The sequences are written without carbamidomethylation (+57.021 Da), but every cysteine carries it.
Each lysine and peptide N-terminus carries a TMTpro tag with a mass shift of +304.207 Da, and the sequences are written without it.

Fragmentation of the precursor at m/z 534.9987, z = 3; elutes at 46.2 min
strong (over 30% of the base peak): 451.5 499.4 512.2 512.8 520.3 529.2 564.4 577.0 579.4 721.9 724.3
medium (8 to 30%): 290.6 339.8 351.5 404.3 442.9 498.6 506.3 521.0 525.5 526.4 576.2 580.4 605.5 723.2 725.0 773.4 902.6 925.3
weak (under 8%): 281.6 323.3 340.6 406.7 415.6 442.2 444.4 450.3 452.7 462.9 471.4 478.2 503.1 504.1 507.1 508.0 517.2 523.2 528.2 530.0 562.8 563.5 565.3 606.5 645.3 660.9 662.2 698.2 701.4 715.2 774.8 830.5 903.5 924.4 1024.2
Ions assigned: y1 +K at 451.5, y2 +L at 564.4, y3 +H at 701.4, y3++ at 351.5, y4 +E at 830.5, b1 +V at 404.3, b3 +QL at 645.3, b4 +Q at 773.4, b5 +E at 902.6, b6++ +H at 520.3, b7++ +L at 577.0, b5-H2O++ at 442.9, prec-H2O+++ at 529.2, y2 isotope at 565.3, b5 isotope at 903.5
Interpretation: VQLQEHLK (almost certain, 99%)
Precursor mass error: -0.5 ppm
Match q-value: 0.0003
From protein: Metaxin-3 (MTX3, Q5HYI7)
Position in protein: 217-224
Taxon: Homo sapiens

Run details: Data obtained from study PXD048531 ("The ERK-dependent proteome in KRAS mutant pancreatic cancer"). The origin of the sample is Homo sapiens. Experimental condition: material: cultured cells; health: pancreatic ductal adenocarcinoma (KRAS mutant); extract: total peptides (global proteome); multiplexed conditions: SCH772984 1 uM vs vehicle (DMSO), 1 h and 24 h; fraction: 8. Proteolysis: trypsin. Spectra were recorded on Orbitrap Fusion Lumos using CID fragmentation. Fragment tolerance: 0.5 m/z.